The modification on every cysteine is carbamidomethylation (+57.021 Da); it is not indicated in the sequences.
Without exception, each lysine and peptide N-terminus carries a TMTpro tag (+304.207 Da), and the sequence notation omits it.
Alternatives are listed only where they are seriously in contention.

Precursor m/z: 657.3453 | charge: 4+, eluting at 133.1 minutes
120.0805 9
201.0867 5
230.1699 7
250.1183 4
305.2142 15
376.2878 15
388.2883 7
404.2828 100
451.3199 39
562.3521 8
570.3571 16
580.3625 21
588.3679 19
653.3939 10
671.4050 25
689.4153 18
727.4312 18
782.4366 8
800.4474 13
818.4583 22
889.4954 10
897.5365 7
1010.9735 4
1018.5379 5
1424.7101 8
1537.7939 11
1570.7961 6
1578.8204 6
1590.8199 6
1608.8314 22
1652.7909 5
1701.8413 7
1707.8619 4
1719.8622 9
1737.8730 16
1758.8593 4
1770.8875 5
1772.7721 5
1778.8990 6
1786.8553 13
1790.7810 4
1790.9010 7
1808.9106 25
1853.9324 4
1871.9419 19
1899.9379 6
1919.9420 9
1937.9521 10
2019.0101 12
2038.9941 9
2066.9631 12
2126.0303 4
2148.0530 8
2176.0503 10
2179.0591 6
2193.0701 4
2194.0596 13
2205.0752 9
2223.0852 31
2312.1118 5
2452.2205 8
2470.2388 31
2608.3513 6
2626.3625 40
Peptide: not identified
Neutral mass: 2625.352 Da

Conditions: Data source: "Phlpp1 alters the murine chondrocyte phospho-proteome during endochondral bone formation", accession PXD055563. The sample comes from Mus musculus. Recorded for this sample: material: chondrocytes; extract: total protein (unenriched); fraction: 03. Protease for the digest: trypsin. Tandem mass spectra were obtained on Orbitrap Fusion Lumos.